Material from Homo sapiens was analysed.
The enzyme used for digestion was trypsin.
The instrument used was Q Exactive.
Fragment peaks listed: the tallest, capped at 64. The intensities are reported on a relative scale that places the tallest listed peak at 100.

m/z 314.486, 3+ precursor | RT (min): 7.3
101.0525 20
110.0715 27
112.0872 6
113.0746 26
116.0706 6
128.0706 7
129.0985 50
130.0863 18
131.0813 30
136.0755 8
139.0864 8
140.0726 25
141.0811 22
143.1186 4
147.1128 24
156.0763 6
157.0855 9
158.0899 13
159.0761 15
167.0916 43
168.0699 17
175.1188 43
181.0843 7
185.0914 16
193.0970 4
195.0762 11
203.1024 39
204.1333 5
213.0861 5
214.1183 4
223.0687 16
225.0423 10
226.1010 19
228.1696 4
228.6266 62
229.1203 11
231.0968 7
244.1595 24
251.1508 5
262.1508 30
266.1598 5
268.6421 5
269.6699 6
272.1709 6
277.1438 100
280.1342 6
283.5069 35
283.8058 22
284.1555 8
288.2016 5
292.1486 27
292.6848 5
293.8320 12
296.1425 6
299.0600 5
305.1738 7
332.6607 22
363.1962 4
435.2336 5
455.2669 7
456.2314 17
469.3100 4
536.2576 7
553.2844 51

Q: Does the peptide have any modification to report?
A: Yes. Present: carbamidomethylation on H6.

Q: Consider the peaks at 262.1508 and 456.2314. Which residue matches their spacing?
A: gap=194.0806; residue=histidine (H) with carbamidomethylation; residue mass=194.0804

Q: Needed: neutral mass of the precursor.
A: 940.436 Da, the result of (m/z minus 1.00728) times 3.

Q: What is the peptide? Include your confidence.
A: GTTEPH[+57.0215]SR
Posterior probability: 90%

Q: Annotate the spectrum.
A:
* 277.1438 = y4++
* 553.2844 = y4
* 175.1188 = y1
* 131.0813 = a2
* 262.1508 = y2
* 110.0715 = imm(H)
* 332.6607 = y5-H2O++
* 456.2314 = y3
* 159.0761 = b2
* 158.0899 = y1-NH3
* 536.2576 = y4-NH3
* 112.0872 = imm(R-NH3)

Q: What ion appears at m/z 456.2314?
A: What appears at m/z 456.2314 is y3, namely the last 3 residues (HSR), charge 1+.

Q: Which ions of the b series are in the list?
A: b2.

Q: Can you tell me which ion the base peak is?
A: m/z 277.1438 corresponds to y4++, i.e. the last 4 residues (PHSR), charge 2+.